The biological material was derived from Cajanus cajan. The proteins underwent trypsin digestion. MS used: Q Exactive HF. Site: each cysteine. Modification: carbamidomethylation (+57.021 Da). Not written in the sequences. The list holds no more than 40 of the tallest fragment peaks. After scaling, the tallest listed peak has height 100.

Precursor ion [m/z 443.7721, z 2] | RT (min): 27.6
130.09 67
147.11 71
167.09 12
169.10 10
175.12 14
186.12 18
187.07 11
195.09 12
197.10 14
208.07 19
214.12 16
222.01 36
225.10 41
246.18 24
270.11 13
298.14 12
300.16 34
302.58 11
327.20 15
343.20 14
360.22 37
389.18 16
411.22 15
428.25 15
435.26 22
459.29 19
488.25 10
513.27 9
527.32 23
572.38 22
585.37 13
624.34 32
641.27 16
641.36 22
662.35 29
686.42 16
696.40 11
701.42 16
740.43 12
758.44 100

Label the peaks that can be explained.
y1-17 130.09
y1 147.11
b2-17 169.10
b2 186.12
int. GE 187.07
int. VN 214.12
y2 246.18
b3-17 298.14
int. GEL 300.16
int. LVN 327.20
y3-17 343.20
y3 360.22
b4-17 411.22
b4 428.25
p-17^2 435.26
y4 459.29
b5 527.32
y5 572.38
b6-17 624.34
b6 641.36
y6 701.42
b7 740.43
y7 758.44

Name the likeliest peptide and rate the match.
KGELVNVK
Assignment confidence: confident, 99%
Alternatives: n/a

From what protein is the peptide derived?
Uncharacterized protein YMR315W family (KK1_013866, A0A151SUL4), residues 328 to 335.

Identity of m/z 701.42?
What appears at m/z 701.42 is y6, namely the last 6 residues (ELVNVK), charge 1+.

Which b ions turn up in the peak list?
b2, b4, b5, b6 and b7.

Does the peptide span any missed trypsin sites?
The chain stayed uncut after K1, which makes 1.